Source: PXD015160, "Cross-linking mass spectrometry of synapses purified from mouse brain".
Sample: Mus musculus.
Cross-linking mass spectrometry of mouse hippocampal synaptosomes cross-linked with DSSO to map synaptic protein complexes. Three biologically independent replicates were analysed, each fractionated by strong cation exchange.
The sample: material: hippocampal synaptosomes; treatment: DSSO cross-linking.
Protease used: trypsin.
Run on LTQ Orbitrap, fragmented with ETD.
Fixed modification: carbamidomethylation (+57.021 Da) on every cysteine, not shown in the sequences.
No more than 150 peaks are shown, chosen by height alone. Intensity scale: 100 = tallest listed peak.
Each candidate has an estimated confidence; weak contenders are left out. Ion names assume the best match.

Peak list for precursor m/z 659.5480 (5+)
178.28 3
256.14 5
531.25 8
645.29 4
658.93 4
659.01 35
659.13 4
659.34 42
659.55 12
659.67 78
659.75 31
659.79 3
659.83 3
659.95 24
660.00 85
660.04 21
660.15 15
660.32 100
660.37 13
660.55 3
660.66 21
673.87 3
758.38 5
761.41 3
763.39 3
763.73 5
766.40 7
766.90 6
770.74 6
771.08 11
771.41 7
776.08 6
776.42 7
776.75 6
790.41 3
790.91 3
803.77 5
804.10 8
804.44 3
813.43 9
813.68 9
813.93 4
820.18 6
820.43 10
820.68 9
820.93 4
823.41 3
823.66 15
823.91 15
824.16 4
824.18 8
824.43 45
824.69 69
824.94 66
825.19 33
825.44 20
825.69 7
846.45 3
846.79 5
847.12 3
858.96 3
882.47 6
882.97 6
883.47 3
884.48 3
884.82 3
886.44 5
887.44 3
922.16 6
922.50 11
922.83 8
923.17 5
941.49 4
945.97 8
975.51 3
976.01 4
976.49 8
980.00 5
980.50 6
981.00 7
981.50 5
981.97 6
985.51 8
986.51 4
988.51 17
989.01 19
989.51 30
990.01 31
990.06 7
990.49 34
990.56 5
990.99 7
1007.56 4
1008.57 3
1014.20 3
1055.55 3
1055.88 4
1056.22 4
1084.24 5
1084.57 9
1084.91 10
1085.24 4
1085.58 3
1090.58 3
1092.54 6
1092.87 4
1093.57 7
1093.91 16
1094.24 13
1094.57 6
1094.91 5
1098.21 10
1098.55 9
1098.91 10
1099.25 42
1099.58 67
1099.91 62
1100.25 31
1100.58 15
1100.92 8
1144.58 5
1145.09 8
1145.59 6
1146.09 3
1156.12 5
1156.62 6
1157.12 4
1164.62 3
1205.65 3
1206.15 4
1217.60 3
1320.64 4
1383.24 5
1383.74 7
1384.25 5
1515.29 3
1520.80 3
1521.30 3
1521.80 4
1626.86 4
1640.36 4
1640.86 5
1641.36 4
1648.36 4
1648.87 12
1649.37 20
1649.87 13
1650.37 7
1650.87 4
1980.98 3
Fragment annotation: z9+ at 1007.56; z14++ at 766.40; z22+++ at 770.74; z23+++ +V at 803.77; z24+++ +Q at 846.45; z26+++ +NI at 922.16; c2+ +HT at 256.14; c5+ +STS at 531.25; c6+ +N at 645.29; c7+ +I at 758.38; c8+ +Q at 886.44; c9+ +V at 985.51; c15++ at 790.41; c17++ +AI at 882.47; c22++ at 1144.58; c22+++ at 763.39; c30+++ at 1055.55; z9+H+ at 1008.57; precursor^5 at 659.55; precursor++++ at 824.18; precursor^5 13C at 659.75; precursor^5 13C2 at 659.95; precursor^5 13C3 at 660.15; c22+++ 13C at 763.73; z14++ 13C at 766.90; z22+++ 13C at 771.08; z22+++ 13C2 at 771.41; c15++ 13C at 790.91; z23+++ 13C at 804.10; z23+++ 13C2 at 804.44; z24+++ 13C at 846.79; z24+++ 13C2 at 847.12; c17++ 13C at 882.97; c17++ 13C2 at 883.47; c8+ 13C at 887.44; z26+++ 13C at 922.50; z26+++ 13C2 at 922.83; z26+++ 13C3 at 923.17; c9+ 13C at 986.51; c30+++ 13C at 1055.88; c30+++ 13C2 at 1056.22; c22++ 13C at 1145.09; c22++ 13C2 at 1145.59; c22++ 13C3 at 1146.09
Suggested sequence: HTSTSNIQVGPPELTAISNHVSSPLELSIHK
Conf.: very likely, 90%
Runners-up: -
Mods: none; Elemental formula: C143H233N41O48; Theoretical neutral mass: 3292.7052 Da; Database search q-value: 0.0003